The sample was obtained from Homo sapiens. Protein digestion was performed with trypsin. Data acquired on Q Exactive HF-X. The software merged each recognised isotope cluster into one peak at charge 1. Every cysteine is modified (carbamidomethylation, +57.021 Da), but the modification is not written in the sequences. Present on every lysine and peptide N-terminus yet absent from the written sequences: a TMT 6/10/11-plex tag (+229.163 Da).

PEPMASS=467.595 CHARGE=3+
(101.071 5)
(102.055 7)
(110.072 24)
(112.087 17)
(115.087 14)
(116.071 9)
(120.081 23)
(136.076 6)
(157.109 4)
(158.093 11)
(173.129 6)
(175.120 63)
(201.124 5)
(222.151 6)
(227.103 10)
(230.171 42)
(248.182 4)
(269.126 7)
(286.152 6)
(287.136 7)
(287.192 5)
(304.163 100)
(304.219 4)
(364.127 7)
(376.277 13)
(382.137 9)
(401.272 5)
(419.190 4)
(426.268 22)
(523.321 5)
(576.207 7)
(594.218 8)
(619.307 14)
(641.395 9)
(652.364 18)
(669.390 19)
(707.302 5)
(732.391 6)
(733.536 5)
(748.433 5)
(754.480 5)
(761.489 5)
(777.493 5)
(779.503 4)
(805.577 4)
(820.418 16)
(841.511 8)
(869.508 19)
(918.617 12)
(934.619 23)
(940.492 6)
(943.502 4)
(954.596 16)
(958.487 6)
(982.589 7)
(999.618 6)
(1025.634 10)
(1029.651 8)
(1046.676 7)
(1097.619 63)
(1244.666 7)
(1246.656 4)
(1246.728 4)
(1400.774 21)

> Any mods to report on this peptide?
No modifications to list.

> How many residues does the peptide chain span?
Residue count: 10.

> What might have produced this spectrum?
1. GRPEISLDER, 99%

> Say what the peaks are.
y1 = 175.12, y2 = 304.16, y3 = 419.19, y5 = 619.31, y6 = 732.39, y8 = 958.49, b1 = 287.19, b2^2+ = 222.15, b4 = 669.39, b6 = 869.51, b7 = 982.59, b8 = 1097.62, y1-18 = 157.11, y1-17 = 158.09, y2-18 = 286.15, y2-17 = 287.14, b2-17 = 426.27, b3-17 = 523.32, b4-17 = 652.36, a4 = 641.40, a6 = 841.51, a7 = 954.60, parent = 1400.77, IS-28 internal = 173.13, IS internal = 201.12, PE internal = 227.10, immonium E = 102.06, immonium R-17 = 112.09, whole tag = 230.17

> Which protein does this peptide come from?
Histone-lysine N-methyltransferase SETD2 (SETD2, Q9BYW2), residues 975 to 984.

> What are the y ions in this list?
y1, y2, y3, y5, y6 and y8.

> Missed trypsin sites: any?
Missed cleavages: none.